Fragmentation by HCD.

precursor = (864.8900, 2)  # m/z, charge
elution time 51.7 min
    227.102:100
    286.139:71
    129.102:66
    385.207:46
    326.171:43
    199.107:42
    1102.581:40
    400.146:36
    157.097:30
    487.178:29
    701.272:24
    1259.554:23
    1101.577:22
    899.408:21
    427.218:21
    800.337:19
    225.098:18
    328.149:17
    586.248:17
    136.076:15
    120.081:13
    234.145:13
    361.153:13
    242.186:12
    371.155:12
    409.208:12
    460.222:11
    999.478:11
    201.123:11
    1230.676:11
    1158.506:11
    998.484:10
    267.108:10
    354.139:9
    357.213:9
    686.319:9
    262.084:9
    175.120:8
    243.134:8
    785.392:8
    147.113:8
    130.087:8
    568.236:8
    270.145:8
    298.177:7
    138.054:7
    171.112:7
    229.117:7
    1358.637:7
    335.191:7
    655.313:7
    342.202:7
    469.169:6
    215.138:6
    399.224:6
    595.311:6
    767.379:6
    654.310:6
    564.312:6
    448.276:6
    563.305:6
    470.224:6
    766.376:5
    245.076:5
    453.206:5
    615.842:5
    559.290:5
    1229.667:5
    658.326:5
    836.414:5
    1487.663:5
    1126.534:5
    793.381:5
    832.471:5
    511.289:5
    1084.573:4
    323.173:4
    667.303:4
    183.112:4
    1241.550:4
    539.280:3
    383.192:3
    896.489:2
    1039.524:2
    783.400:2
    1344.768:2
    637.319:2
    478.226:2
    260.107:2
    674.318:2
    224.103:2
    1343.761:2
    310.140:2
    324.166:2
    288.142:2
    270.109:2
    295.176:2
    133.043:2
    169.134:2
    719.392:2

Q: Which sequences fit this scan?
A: (carb)-TPEVTC(cam)VVVDVSHED
How sure: high, 99%

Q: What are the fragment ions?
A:
326.171 internal-PEV
400.146 y3
487.178 y4
701.272 y6
1259.554 y11
899.408 y8
427.218 internal-PEVT
800.337 y7
586.248 y5
361.153 internal-VTC(cam)
371.155 b3
460.222 internal-VTC(cam)V
999.478 y9 isotope
1158.506 y10
998.484 y9
354.139 internal-SHE
686.319 internal-PEVTC(cam)V
568.236 y5-H2O
469.169 y4-H2O
470.224 b4
245.076 y2-H2O
453.206 internal-VSHE
1487.663 y13
1241.550 y11-H2O
224.103 b2-H2O
324.166 internal-VSH
133.043 imm. C(cam)

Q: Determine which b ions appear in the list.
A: b3 and b4.

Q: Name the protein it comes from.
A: Immunoglobulin gamma-1 heavy chain (P0DOX5), residues 258 to 272; the same sequence is also encoded elsewhere (other genes: 3).

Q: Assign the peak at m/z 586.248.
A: m/z 586.248 = y5; the last 5 residues (VSHED), charge 1+.